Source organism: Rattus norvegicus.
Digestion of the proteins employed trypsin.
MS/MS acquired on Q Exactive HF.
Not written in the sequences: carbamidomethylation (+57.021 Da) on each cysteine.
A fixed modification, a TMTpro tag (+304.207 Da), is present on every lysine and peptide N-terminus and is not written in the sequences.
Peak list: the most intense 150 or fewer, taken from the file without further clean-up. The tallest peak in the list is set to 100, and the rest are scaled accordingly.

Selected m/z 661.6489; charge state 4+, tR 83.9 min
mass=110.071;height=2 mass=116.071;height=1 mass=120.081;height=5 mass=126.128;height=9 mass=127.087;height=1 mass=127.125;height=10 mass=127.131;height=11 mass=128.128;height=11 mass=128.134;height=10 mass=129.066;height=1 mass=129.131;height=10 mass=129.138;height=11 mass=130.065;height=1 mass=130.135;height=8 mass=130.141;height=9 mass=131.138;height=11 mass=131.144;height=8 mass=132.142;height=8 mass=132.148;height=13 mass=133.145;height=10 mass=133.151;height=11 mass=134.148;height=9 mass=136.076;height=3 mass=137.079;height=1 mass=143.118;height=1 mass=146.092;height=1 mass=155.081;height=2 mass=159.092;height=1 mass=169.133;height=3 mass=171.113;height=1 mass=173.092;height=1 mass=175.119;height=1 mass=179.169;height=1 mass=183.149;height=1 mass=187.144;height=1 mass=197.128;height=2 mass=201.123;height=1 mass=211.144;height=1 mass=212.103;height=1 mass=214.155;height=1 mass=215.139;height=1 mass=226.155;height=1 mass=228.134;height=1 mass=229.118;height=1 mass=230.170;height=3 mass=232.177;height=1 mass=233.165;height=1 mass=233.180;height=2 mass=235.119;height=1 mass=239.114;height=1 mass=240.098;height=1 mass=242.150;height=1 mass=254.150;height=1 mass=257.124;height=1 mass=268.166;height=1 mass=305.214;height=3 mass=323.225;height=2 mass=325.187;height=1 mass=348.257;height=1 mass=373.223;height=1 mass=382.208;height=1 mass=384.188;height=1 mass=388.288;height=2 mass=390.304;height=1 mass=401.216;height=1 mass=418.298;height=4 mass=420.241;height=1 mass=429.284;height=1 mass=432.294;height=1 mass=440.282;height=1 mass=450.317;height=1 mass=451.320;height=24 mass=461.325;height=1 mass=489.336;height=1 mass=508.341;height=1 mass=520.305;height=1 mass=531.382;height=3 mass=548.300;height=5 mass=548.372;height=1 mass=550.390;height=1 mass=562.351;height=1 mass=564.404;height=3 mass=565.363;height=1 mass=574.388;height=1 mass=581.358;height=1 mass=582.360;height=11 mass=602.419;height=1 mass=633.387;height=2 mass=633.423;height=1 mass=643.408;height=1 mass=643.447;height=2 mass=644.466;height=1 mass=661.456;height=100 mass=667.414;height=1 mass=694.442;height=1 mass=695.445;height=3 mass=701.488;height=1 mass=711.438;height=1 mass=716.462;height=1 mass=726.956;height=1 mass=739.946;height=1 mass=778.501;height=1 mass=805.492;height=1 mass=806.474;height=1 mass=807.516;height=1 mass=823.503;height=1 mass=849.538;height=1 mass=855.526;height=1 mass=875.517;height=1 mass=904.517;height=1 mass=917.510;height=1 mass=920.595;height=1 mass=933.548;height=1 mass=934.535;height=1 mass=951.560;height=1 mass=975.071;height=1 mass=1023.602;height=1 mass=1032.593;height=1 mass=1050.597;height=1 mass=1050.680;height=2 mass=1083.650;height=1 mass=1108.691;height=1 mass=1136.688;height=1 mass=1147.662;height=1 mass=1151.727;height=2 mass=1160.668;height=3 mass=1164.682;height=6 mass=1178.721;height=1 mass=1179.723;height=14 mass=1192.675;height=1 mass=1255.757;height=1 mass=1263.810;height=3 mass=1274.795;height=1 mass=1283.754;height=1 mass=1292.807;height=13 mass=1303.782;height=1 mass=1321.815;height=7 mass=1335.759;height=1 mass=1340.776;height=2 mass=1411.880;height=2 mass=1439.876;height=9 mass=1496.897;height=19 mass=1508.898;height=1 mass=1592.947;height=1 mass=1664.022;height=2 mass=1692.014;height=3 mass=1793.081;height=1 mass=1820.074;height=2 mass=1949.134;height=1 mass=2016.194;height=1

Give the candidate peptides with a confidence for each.
IAKEEIFGPVQQIMK (0.99)

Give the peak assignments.
120.08	imm F
126.13	reporter ion
127.09	internal-GP-CO
127.13	reporter ion
127.13	reporter ion
128.13	reporter ion
128.13	reporter ion
129.13	reporter ion
129.14	reporter ion
130.14	reporter ion
130.14	reporter ion
131.14	reporter ion
131.14	reporter ion
132.14	reporter ion
132.15	reporter ion
133.15	reporter ion
133.15	reporter ion
134.15	reporter ion
155.08	internal-GP
169.13	internal-PV-CO
197.13	internal-PV
214.16	internal-QI-CO
228.13	internal-VQ
242.15	internal-QI
254.15	internal-GPV
257.12	internal-QQ
305.21	tag ion
325.19	internal-PVQ
382.21	internal-GPVQ
390.30	a1
401.22	internal-FGPV
418.30	b1
451.32	y1
461.33	b3++
489.34	b2
562.35	internal-KE
581.36	b5-H2O++
582.36	y2
633.39	internal-AKE
695.45	y3
711.44	b7-H2O++
739.95	b8-H2O++
805.49	y4-H2O
806.47	y4-NH3
823.50	y4
934.54	y5-NH3
951.56	y5
975.07	b12++
1050.68	b4
1151.73	a5
1179.72	b5
1274.80	b6-H2O
1292.81	b6
1411.88	a7
1439.88	b7
1496.90	b8
1949.13	b12

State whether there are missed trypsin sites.
Cleavage was missed after K3, for a total of 1.

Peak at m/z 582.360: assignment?
The peak at m/z 582.360 is assigned to y2, which represents the last 2 residues (MK), charge 1+.

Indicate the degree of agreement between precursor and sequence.
The m/z calculates to 661.6486, so the error is +0.5 ppm.

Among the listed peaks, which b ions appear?
b1, b2, b3, b4, b5, b6, b7, b8 and b12.